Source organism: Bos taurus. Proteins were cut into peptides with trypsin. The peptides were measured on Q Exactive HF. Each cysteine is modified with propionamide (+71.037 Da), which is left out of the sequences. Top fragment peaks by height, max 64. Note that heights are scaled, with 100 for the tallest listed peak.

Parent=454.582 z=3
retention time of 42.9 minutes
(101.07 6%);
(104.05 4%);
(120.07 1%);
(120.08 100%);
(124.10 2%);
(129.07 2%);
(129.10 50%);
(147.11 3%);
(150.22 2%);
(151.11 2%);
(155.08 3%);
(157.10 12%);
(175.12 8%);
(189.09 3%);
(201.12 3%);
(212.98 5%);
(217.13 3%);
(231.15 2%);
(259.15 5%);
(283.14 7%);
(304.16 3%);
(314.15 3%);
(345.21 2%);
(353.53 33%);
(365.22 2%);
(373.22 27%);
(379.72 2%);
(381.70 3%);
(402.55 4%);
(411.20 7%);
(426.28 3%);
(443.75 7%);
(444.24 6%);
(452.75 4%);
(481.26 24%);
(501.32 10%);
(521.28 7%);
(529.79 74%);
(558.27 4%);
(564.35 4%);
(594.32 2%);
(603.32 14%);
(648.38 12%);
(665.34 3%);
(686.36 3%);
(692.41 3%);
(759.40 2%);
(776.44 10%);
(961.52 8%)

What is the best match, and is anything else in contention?
GVFPGQQFKPTR
Probability correct: 99%

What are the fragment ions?
Imm-Q: 101.07
Imm-F: 120.08
a2: 129.10
PG internal: 155.08
b2: 157.10
y1: 175.12
PGQ internal: 283.14
b3: 304.16
GQQ internal: 314.15
y9+++: 353.53
y3: 373.22
y6-H2O++: 379.72
y10+++: 402.55
PGQQ internal: 411.20
y7-H2O++: 443.75
y7-NH3++: 444.24
y7++: 452.75
y8++: 481.26
y4: 501.32
y9-NH3++: 521.28
y9++: 529.79
PGQQF internal: 558.27
b11++: 594.32
y10++: 603.32
y5: 648.38
PGQQFK internal: 686.36
y6: 776.44
y8: 961.52